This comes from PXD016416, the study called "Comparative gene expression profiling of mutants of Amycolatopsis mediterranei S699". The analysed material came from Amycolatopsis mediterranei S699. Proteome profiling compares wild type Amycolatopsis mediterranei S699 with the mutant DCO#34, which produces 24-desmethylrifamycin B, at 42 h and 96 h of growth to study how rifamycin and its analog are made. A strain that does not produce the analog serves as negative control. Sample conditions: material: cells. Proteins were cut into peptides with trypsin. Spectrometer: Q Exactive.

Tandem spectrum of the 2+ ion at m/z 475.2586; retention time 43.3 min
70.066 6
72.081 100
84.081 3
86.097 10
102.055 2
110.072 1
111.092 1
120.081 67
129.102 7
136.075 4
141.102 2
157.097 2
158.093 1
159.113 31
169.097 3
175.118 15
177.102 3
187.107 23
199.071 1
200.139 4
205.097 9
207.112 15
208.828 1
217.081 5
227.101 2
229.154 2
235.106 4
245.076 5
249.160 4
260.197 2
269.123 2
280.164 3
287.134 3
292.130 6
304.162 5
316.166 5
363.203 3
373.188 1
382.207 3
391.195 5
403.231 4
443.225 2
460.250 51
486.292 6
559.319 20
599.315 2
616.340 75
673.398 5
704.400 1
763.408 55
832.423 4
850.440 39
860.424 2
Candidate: VSFGVGVER (0.99)
Modified residues: none; Formula: C42H68N12O13; Precursor mass error: -0.2 ppm; Share of listed intensity explained: 89%; Source protein: Large ribosomal subunit protein bL19 (rplS, A0A9R0U7B2); Order taken from the database: none
Fragment annotation:
70.066 6 unassigned
72.081 100 imm V
84.081 3 unassigned
86.097 10 unassigned
102.055 2 imm E
110.072 1 unassigned
111.092 1 unassigned
120.081 67 imm F
129.102 7 internal GV-CO
136.075 4 unassigned
141.102 2 unassigned
157.097 2 internal GV
158.093 1 y1-NH3
159.113 31 a2
169.097 3 b2-H2O
175.118 15 y1
177.102 3 internal FG-CO
187.107 23 b2
199.071 1 unassigned
200.139 4 unassigned
205.097 9 internal FG
207.112 15 internal SF-CO
208.828 1 unassigned
217.081 5 unassigned
227.101 2 unassigned
229.154 2 unassigned
235.106 4 internal SF
245.076 5 unassigned
249.160 4 unassigned
260.197 2 unassigned
269.123 2 unassigned
280.164 3 y5(2+)
287.134 3 y2-NH3
292.130 6 internal SFG
304.162 5 y2
316.166 5 b3-H2O
363.203 3 a4
373.188 1 b4-H2O
382.207 3 y7(2+)
391.195 5 b4
403.231 4 y3
443.225 2 y4-NH3
460.250 51 y4
486.292 6 unassigned
559.319 20 y5
599.315 2 y6-NH3
616.340 75 y6
673.398 5 unassigned
704.400 1 unassigned
763.408 55 y7
832.423 4 y8-H2O
850.440 39 y8
860.424 2 unassigned